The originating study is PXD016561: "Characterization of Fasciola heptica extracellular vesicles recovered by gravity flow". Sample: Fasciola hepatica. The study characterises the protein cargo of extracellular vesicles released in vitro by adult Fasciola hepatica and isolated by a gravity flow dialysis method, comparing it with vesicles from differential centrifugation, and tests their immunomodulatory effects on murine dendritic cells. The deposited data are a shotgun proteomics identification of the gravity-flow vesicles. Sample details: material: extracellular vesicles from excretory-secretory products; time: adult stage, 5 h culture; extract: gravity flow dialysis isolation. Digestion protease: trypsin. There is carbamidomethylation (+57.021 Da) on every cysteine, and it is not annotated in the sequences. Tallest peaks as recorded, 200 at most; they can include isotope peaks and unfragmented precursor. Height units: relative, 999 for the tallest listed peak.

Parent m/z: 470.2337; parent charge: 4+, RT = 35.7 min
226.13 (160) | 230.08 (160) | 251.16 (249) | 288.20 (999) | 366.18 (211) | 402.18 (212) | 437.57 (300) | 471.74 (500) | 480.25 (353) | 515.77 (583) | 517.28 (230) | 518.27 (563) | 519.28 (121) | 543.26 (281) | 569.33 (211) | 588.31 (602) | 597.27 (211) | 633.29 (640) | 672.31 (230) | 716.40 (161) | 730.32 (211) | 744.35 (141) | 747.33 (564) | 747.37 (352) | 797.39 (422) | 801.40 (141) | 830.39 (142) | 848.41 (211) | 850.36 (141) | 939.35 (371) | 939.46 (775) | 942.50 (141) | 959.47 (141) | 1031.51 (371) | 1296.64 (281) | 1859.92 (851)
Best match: VRDFDNTAENKANDLR, 99%
PTMs: none
Formula: C77H124N26O29
Precursor mass error: +1.6 ppm
Share of listed intensity explained: 52%
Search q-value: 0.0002
From protein: Na(+)/H(+) exchange regulatory cofactor NHE-RF (D915_008605, A0A4E0RU00)
Neutral mass: 1876.906 Da
Annotated peaks: 288.20 [y2], 939.46 [prec^2], 633.29 [b5], 588.31 [y5], 515.77 [y9^2], 747.33 [b6], 518.27 [b4], 480.25 [y8^2], 517.28 [y4], 672.31 [b12-H2O^2], 730.32 [b6-NH3], 716.40 [y6], 230.08 [internal-DN], 830.39 [b7-H2O], 519.28 [b4 M+1]